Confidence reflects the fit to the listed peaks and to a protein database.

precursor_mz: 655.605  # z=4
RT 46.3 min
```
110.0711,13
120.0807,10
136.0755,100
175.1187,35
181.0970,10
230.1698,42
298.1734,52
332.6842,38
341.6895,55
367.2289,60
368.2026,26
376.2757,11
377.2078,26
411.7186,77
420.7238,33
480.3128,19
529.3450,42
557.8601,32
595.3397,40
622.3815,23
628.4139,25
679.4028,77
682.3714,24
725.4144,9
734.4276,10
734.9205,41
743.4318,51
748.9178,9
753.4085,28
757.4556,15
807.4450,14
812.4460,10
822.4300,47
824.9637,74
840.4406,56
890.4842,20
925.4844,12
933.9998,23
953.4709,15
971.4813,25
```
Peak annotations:
175.1187 → y1
529.3450 → y5
628.4139 → y6
757.4556 → y7
557.8601 → y8^2
622.3815 → y9^2
679.4028 → y10^2
743.4318 → y11^2
824.9637 → y12^2
890.4842 → y13^2
933.9998 → y14^2
367.2289 → b1
480.3128 → b2
595.3397 → b3
298.1734 → b3^2
682.3714 → b4
341.6895 → b4^2
753.4085 → b5
377.2078 → b5^2
840.4406 → b6
420.7238 → b6^2
971.4813 → b7
734.4276 → y11-H2O^2
734.9205 → y11-NH3^2
925.4844 → y14-NH3^2
332.6842 → b4-H2O^2
368.2026 → b5-H2O^2
822.4300 → b6-H2O
411.7186 → b6-H2O^2
953.4709 → b7-H2O
725.4144 → a5
812.4460 → a6
110.0711 → imm. H
136.0755 → imm. Y
230.1698 → whole tag
Top candidate: [+229.1629]-HIDSASMYQNEK[+229.1629]EVGLAIR - secure, 99%
Modifications: a TMT 6/10/11-plex tag on the N-terminus and a TMT 6/10/11-plex tag on K12; Formula: C108[13C]8H189N29[15N]2O35S; Monoisotopic mass: 2618.3892 Da; Matched intensity: 96%; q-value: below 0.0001; Protein's organism: Mus musculus; Neutral mass: 2618.391 Da; Order not fixed by the main ion series: G15-I18

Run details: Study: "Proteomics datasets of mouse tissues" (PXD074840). The sample material stems from Mus musculus. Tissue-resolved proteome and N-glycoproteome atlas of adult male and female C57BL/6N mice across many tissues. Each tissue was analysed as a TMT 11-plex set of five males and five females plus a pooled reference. Recorded for this sample: strain: C57BL/6N; sex: male and female mixed in TMT set. Digestion: trypsin. MS2 spectra: HCD, acquired on Orbitrap Exploris 240.